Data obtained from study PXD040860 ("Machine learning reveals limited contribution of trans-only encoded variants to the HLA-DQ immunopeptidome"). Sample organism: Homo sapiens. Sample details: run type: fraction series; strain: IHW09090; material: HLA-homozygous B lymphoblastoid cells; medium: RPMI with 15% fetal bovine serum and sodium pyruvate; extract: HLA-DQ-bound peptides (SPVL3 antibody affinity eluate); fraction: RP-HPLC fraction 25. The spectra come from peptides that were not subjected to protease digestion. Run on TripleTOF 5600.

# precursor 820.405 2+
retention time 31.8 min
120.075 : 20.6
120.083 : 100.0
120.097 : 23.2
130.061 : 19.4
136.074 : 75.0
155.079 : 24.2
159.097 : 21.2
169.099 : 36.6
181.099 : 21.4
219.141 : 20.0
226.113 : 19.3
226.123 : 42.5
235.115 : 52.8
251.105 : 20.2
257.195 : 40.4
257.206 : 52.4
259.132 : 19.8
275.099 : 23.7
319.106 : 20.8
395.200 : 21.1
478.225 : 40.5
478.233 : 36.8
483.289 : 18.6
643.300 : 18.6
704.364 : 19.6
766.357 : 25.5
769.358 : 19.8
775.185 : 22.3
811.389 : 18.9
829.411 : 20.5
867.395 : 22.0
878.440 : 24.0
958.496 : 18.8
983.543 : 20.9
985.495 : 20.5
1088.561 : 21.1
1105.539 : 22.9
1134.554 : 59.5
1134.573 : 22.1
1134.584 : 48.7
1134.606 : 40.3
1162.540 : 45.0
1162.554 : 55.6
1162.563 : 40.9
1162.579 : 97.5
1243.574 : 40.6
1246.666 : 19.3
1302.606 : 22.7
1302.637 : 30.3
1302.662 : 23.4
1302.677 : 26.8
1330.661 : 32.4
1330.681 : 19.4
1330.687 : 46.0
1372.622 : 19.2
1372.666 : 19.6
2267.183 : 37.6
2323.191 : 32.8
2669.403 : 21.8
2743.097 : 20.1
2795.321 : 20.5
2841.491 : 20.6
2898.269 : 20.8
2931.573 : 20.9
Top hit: GPLEEERFGFPAFSG - 99%
Modifications: none | Molecular formula: C76H106N18O23 | Share of listed intensity explained: 24% | Cleavages seen: 8 of 14 | Protein match: Biliverdin reductase A (BLVRA, P53004) | Position in protein: 155-169 | Species: Homo sapiens | Order not fixed by the main ion series: G1-P2, G9-F10, P11-A12, F13-G15
Ions assigned:
- imm. F, 120.08
- b2, 155.08
- y5, 478.23
- b7, 811.39
- y8, 829.41
- b8, 958.50
- y9, 985.50
- a10, 1134.55
- b10, 1162.55
- y11, 1243.57
- a12, 1302.66
- b12, 1330.66
- y12, 1372.62